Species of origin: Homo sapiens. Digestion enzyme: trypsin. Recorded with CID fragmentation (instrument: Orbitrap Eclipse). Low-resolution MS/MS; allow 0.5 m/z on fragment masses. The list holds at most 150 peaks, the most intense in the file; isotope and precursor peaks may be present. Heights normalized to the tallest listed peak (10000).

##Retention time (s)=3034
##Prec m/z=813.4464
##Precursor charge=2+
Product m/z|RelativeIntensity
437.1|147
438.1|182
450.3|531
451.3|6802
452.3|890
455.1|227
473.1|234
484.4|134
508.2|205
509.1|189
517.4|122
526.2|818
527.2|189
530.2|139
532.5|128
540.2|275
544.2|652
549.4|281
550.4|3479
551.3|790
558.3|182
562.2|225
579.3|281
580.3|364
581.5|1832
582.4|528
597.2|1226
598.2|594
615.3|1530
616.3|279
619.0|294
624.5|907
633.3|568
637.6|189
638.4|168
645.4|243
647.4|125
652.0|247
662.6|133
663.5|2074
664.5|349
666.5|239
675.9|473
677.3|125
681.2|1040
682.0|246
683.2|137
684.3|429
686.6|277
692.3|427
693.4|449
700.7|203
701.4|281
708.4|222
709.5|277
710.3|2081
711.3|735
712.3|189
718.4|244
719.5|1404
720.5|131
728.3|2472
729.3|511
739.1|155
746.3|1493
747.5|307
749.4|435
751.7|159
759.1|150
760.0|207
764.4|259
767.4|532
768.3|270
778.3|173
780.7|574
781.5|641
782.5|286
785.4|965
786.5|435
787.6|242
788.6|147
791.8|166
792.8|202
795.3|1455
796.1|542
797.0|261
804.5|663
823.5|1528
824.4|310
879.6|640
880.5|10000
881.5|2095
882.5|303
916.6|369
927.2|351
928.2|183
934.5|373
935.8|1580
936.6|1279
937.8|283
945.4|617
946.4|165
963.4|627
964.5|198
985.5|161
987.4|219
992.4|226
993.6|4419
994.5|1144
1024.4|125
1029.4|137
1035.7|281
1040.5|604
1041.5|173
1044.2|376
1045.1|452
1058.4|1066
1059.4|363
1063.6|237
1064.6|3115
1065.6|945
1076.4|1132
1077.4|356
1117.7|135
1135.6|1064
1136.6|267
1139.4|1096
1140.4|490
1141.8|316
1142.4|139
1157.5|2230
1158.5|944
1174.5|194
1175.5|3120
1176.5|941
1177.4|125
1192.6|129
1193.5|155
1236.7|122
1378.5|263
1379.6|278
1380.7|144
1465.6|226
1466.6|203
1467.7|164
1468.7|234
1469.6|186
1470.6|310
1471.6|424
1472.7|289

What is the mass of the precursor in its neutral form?
1624.878 Da, where the mass equals 2 times (m/z − 1.00728).

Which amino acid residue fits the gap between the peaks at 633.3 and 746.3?
The step is 113.0; leucine or isoleucine (L/I) has residue mass 113.1 and matches it.

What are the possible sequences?
STSGGTAALGC[Carbamidomethyl]LVK[TMTpro] 0.99

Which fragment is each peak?
880.5: y_5, 451.3: y_1, 993.6: y_6, 550.4: y_2, 1175.5: b_13, 1064.6: y_7, 728.3: b_9-H2O, 1157.5: b_13-H2O, 881.5: y_5 iso1, 710.3: y_12-H2O++, 663.5: y_3, 615.3: b_8-H2O, 823.5: y_4, 746.3: b_9, 719.5: y_12++, 994.5: y_6 iso1, 1076.4: b_12, 1058.4: b_12-H2O, 1135.6: y_8, 785.4: b_10-H2O, 1065.6: y_7 iso1, 1158.5: b_13-H2O iso1, 1176.5: b_13 iso1, 452.3: y_1 iso1, 551.3: y_2 iso1, 544.2: b_7-H2O, 963.4: b_11, 945.4: b_11-H2O, 633.3: b_8, 729.3: b_9-H2O iso1, 786.5: b_10-H2O iso1, 1059.4: b_12-H2O iso1, 1077.4: b_12 iso1, 664.5: y_3 iso1, 824.4: y_4 iso1, 747.5: b_9 iso1, 616.3: b_8-H2O iso1, 1136.6: y_8 iso1, 718.4: a_9, 645.4: y_3-H2O, 562.2: b_7, 964.5: b_11 iso1, 946.4: b_11-H2O iso1

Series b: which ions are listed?
b7, b8, b9, b11, b12 and b13.

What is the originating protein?
Immunoglobulin gamma-1 heavy chain (P0DOX5), residues 136 to 149 (other genes whose proteins hold it: 2).

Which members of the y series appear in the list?
y1, y2, y3, y4, y5, y6, y7, y8 and y12.

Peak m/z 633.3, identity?
m/z 633.3 is due to b_8, that is, the first 8 residues (STSGGTAA), charge 1+.